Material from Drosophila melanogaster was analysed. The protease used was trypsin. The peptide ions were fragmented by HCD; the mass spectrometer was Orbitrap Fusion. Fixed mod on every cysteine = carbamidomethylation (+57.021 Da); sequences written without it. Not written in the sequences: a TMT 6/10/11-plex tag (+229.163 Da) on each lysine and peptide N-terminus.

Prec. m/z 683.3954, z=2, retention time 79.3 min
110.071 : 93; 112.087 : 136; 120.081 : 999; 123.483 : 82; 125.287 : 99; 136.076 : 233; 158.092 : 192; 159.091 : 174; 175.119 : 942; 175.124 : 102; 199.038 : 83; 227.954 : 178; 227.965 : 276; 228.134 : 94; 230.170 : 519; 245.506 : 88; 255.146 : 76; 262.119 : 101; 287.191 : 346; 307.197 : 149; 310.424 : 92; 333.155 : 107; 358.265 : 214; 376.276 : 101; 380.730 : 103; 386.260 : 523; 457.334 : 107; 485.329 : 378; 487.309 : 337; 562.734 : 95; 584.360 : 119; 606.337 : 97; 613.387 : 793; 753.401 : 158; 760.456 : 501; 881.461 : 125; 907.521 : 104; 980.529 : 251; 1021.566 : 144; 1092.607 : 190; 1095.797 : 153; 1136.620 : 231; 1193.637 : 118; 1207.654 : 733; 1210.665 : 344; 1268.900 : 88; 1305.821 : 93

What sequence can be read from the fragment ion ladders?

Precursor m/z 683.3954 at 2+ works out to 1364.776 Da neutral mass.

Reading the y ions from the C-terminus, with water plus a proton (19.018) as the start:
y1 175.119: +156.101 = R
y 606.337: +431.218 = a gap (residues unknown)
y 753.401: +147.064 = F
y 881.461: +128.060 = Q
y 980.529: +99.068 = V
From the last y ion up to MH+: 385.25 = a gap (could be R, or G + V, after taking off the terminal +229.16, in either order)

b series, read from the N-terminus, starting from a proton (1.007):
b1 287.191: +286.184 = G with the terminal +229.16
b2 386.260: +99.069 = V
b3 485.329: +99.069 = V
b4 613.387: +128.058 = Q
b5 760.456: +147.069 = F
b6 907.521: +147.065 = F
b7 1021.566: +114.045 = N
b8 1092.607: +71.041 = A
Gap from the last b ion to MH+ - H2O: 255.17 = a gap (could be R + V, in either order)

Given the precursor mass, the b ion at 1092.607 and the y ion at 175.119 break bonds that are 99.06 apart: V

The matched peptide reads GVVQFFNAVR and has a calculated mass of 1364.777 Da.

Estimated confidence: confident
Peak identities:
m/z 120.081: imm(F)
m/z 175.119: y1
m/z 613.387: b4
m/z 386.260: b2
m/z 230.170: intact tag
m/z 760.456: b5
m/z 485.329: b3
m/z 287.191: b1
m/z 980.529: y8
m/z 358.265: a2
m/z 158.092: y1-NH3
m/z 1092.607: b8
m/z 753.401: y6
m/z 1021.566: b7
m/z 112.087: imm(R-NH3)
m/z 881.461: y7
m/z 457.334: a3
m/z 333.155: int FNA
m/z 907.521: b6
m/z 262.119: int FN
m/z 606.337: y5
m/z 228.134: int VQ